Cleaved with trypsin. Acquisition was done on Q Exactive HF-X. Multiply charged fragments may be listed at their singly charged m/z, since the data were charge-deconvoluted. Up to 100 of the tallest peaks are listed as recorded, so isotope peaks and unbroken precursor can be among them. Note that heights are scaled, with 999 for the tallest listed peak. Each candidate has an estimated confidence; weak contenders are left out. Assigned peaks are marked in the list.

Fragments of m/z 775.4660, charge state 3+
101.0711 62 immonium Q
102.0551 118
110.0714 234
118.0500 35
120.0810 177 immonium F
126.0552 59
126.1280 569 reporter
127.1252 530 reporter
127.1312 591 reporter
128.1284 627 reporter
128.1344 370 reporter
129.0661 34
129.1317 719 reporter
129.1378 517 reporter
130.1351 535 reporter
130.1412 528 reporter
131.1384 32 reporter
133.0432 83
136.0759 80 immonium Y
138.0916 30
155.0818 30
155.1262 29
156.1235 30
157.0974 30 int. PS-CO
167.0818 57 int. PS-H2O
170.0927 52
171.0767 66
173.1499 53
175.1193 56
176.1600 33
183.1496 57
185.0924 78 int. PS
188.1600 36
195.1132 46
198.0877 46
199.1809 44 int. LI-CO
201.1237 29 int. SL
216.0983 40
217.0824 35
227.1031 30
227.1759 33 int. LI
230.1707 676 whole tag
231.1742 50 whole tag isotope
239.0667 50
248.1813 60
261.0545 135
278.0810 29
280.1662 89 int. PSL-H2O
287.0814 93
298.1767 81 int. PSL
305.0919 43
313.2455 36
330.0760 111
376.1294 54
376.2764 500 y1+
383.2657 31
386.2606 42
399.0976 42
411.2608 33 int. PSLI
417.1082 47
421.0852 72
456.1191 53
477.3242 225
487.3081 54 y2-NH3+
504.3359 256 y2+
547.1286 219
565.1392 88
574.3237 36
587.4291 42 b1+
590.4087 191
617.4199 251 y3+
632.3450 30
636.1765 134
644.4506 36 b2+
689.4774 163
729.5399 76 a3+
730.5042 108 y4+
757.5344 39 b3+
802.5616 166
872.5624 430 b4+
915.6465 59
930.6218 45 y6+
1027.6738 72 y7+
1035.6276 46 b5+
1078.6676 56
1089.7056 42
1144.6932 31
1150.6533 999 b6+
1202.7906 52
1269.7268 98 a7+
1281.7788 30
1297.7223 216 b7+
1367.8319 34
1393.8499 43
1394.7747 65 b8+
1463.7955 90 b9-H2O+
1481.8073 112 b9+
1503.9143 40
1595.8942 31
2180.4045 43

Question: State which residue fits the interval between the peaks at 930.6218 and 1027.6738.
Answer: Between the peaks lies a gap of 97.0520, matching proline (P), for which the residue mass is 97.0528.

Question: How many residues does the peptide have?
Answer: Residue count: 14.

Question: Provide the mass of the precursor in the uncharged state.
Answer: By the relation M = (m/z − 1.00728) × 3, M is 2323.376 Da.

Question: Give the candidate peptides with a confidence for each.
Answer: (tmt)-K(tmt)GIDYDFPSLILQK(tmt) (high)

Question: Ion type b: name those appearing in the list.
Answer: b1, b2, b3, b4, b5, b6, b7, b8 and b9.

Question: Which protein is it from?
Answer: MKI67 FHA domain-interacting nucleolar phosphoprotein (NIFK, Q9BYG3), residues 179 to 192.